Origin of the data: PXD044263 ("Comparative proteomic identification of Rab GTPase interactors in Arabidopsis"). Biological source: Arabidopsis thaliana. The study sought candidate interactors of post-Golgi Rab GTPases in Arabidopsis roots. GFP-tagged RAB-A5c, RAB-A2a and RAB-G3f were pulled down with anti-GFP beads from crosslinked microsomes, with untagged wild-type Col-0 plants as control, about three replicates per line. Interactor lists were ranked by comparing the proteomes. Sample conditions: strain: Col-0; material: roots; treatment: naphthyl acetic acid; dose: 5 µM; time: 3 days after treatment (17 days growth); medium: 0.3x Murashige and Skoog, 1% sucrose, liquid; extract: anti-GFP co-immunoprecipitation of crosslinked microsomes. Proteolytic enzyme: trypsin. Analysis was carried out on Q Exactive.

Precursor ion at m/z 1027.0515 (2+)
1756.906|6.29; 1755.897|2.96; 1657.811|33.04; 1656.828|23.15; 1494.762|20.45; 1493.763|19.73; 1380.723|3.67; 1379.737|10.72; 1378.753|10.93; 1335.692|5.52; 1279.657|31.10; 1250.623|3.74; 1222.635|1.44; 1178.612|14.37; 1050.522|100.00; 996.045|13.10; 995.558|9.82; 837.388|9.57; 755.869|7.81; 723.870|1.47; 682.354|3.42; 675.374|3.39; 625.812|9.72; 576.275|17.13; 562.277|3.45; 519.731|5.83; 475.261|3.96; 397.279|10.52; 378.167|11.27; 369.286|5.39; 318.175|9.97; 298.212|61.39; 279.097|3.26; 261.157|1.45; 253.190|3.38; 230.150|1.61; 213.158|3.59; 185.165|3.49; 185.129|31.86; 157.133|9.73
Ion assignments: 475.26 -> y4, 1050.52 -> y9, 1178.61 -> y10, 1279.66 -> y11, 1378.75 -> y12, 1493.76 -> y13, 1656.83 -> y14, 1755.90 -> y15, 185.13 -> b2, 298.21 -> b3, 397.28 -> b4, 675.37 -> b6, 157.13 -> a2, 369.29 -> a4, 185.17 -> internal LV-CO, 213.16 -> internal LV, 230.15 -> internal TK, 279.10 -> internal YD, 378.17 -> internal VYD, 1494.76 -> y13 iso1
Best hit: ALLVYDVTKPTTFENVSR [0.99]
Modified residues: none
Molecular formula: C93H149N23O29
Intensity explained: 70%
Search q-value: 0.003
Cleavage: one end was not made by the enzyme